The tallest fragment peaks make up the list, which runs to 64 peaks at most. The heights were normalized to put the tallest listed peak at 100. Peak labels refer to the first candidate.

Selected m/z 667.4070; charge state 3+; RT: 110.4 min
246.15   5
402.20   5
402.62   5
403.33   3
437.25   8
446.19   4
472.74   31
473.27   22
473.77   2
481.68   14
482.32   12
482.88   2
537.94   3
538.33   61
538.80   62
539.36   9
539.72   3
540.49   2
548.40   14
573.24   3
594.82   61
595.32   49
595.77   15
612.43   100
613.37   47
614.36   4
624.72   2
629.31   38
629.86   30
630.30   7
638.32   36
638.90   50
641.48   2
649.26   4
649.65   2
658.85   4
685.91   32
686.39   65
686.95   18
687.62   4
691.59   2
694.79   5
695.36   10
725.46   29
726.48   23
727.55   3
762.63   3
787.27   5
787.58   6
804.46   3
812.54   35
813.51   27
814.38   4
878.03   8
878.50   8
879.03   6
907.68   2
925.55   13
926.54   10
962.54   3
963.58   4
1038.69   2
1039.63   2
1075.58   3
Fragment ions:
- y2 +AR, 246.15
- y4 +GV, 402.20
- y6 +PL, 612.43
- y7 +I, 725.46
- y8 +S, 812.54
- y9 +L, 925.55
- y10 +L, 1038.69
- b4, 691.59
- b5 +I, 804.46
- b7 +SA, 962.54
- b8 +L, 1075.58
- b8^2, 538.80
- b9^2 +L, 594.82
- b10^2 +S, 638.32
- b11^2 +I, 695.36
- b15^2, 878.03
- b2-H2O, 473.27
- b10-H2O^2, 629.31
- b11-H2O^2, 685.91
- y6 M+1, 613.37
Candidates:
1. [TMTpro]-SVAEISALLSIPLGVAR: 0.99
Modified residues: a TMTpro tag on the N-terminus
Chemical formula: C84[13C]7H159N21[15N]2O26
Calculated monoisotopic mass: 1999.2002 Da
Explained intensity: 49%
Cleavages seen: 9 of 16
Observed mass: 1999.199 Da

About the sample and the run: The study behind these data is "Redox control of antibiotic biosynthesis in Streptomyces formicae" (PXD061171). The biological material was derived from Streptomyces formicae. Experimental condition: material: whole-cell biomass; medium: SFM agar; time: 5 days growth. Peptides were produced with trypsin as the protease. Mass spectrometer: Orbitrap Eclipse. Fragmentation method: CID. Expect fragment mass errors of up to 0.5 m/z.